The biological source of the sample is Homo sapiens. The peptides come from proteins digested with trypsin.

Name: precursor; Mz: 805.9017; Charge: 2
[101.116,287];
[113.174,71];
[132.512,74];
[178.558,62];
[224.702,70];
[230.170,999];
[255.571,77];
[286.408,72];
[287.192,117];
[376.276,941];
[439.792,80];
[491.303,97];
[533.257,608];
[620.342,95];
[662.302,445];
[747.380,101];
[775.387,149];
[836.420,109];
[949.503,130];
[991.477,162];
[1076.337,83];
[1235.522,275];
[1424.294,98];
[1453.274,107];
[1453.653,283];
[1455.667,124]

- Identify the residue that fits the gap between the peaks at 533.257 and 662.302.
  The residue matching the gap of 129.045 is glutamate (E), residue mass 129.043.

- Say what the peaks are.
  whole tag (230.170); y1+ (376.276); b3+ (533.257); b4+ (662.302); b9+ (1235.522); b5+ (775.387); y6+ (949.503); b1+ (287.192); y5+ (836.420); y2+ (491.303); y3+ (620.342)

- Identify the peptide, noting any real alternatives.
  (tmt)-GMDELSEEDK(tmt) (99%)

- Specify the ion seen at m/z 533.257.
  The peak at m/z 533.257 is assigned to b3+, which represents the first 3 residues (GMD), charge 1+.